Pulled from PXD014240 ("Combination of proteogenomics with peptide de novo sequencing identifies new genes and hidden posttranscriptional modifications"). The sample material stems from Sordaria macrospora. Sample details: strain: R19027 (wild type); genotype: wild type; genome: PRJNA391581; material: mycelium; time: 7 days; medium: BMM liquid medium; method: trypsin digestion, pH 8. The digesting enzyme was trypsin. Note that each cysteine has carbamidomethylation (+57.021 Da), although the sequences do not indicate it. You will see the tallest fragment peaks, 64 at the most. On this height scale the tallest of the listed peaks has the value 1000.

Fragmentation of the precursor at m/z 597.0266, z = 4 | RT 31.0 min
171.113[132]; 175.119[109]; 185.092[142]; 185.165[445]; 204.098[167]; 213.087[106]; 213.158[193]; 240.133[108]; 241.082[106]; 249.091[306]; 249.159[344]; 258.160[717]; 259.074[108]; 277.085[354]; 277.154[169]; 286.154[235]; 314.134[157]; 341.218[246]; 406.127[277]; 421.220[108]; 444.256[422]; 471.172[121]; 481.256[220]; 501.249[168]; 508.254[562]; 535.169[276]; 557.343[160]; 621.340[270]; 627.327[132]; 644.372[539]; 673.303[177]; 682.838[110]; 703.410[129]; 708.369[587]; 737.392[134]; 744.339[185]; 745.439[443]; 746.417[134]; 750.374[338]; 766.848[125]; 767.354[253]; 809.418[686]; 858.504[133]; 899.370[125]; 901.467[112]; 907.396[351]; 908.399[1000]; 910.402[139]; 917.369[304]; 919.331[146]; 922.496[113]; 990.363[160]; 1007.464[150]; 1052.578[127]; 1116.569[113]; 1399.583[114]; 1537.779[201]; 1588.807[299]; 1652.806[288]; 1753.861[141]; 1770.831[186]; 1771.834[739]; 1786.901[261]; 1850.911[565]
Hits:
* M[Oxidation]EEEPTDGVQHGHITSLSVM[Oxidation]R	0.99
Elemental formula: C97H157N29O37S2
Calculated mass: 2384.0737 Da
Error: +1.5 ppm
Bond coverage: 15 of 20
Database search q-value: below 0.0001
Source protein: N-acetyltransferase domain-containing protein (SMACR_05534, A0A8S8ZZ98)
Taxon: Sordaria macrospora
Measured neutral mass: 2384.077 Da
Residues whose order the peaks leave open: M1-E2, G8-Q10, G12-H13, V19-M20
Fragment annotation: y7 (809.418), y6 (708.369), y17 (1850.911), y4 (508.254), y6-CH4SO (644.372), y4-CH4SO (444.256), b2 (277.085), a2 (249.091), y15-CH4SO (1588.807), y15 (1652.806), b3 (406.127), b4 (535.169), y5 (621.340), y14 (1537.779), y5-CH4SO (557.343), int. PTD (314.134), y16 (1753.861), y8-CH4SO (858.504), y11++ (627.327), y10-CH4SO (1052.578), b4-CH4SO (471.172), b13-CH4SO (1399.583), y10 (1116.569), y8 (922.496), y12-NH3++ (682.838), y1 (175.119), b2-H2O (259.074), y3 (421.220), b2-CH4SO (213.087)